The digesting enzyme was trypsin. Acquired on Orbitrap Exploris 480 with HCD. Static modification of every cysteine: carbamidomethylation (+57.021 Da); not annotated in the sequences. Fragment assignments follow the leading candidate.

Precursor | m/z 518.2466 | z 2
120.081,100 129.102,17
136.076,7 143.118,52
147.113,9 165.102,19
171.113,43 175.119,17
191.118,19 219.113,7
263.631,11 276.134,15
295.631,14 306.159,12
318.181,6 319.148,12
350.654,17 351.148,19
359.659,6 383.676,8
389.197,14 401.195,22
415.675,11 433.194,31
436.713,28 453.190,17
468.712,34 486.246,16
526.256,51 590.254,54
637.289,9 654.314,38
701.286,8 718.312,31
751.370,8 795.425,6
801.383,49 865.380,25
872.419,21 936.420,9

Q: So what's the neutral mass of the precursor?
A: It is 1034.479 Da, since (m/z − 1.00728) × 2 gives that value.

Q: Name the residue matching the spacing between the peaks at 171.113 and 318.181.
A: The difference is 147.068, which corresponds to phenylalanine (F), residue mass 147.068.

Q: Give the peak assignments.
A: 175.12 -> y1+, 306.16 -> y2+, 590.25 -> y4+, 295.63 -> y4++, 718.31 -> y5+, 359.66 -> y5++, 865.38 -> y6+, 433.19 -> y6++, 936.42 -> y7+, 468.71 -> y7++, 171.11 -> b2+, 318.18 -> b3+, 389.20 -> y3-CH4SO+, 526.26 -> y4-CH4SO+, 263.63 -> y4-CH4SO++, 654.31 -> y5-CH4SO+, 701.29 -> y5-NH3+, 351.15 -> y5-NH3++, 801.38 -> y6-CH4SO+, 401.20 -> y6-CH4SO++, 872.42 -> y7-CH4SO+, 436.71 -> y7-CH4SO++, 143.12 -> a2+, 486.25 -> p-CH4SO++, 191.12 -> int. AF-CO, 219.11 -> int. AF, 276.13 -> int. FQ, 120.08 -> imm(F)

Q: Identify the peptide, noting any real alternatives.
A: VAFQHM[Oxidation]MR
Confidence: 0.90
Could also be: VAFQHMM[Oxidation]R [0.10]
The peaks do not settle the modification site.

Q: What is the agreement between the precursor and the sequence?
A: Calculated m/z: 518.2468; error: -0.3 ppm.

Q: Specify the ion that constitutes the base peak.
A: For m/z 120.081, the assignment is imm(F): the immonium ion of phenylalanine.

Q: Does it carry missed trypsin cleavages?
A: The peptide contains none.